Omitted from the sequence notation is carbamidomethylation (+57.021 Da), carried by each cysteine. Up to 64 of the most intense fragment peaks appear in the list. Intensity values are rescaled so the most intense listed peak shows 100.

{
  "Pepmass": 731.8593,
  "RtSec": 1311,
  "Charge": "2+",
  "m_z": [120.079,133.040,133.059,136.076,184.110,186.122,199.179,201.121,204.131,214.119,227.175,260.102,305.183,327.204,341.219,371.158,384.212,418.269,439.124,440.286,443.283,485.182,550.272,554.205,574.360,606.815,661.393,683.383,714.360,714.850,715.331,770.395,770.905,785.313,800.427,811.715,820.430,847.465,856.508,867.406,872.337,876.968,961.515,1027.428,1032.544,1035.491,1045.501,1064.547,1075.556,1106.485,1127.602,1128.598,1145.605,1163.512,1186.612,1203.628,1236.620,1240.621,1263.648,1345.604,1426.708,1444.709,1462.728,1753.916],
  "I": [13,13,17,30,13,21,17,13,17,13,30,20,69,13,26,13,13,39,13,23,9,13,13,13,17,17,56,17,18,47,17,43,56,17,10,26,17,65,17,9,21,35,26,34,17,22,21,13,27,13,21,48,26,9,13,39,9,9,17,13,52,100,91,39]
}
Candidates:
* QMQNNWSGVLTGK (prob. 99%)
Mass error: +0.4 ppm
Explained intensity: 28%
Bonds covered: 9 of 12
Matched peaks: 204.131 (y2), 305.183 (y3), 418.269 (y4), 574.360 (y6), 661.393 (y7), 847.465 (y8), 961.515 (y9), 1075.556 (y10), 1203.628 (y11), 260.102 (b2), 485.182 (b4-NH3), 785.313 (b6-NH3), 872.337 (b7-NH3), 1027.428 (b9-H2O)

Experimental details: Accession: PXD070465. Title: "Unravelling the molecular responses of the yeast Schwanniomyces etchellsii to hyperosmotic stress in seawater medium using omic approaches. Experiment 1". Recorded for this sample: organism: Schwanniomyces etchellsii; strain: CECT 11406; material: yeast cells. Digestion was done with trypsin. Run on TripleTOF 6600+.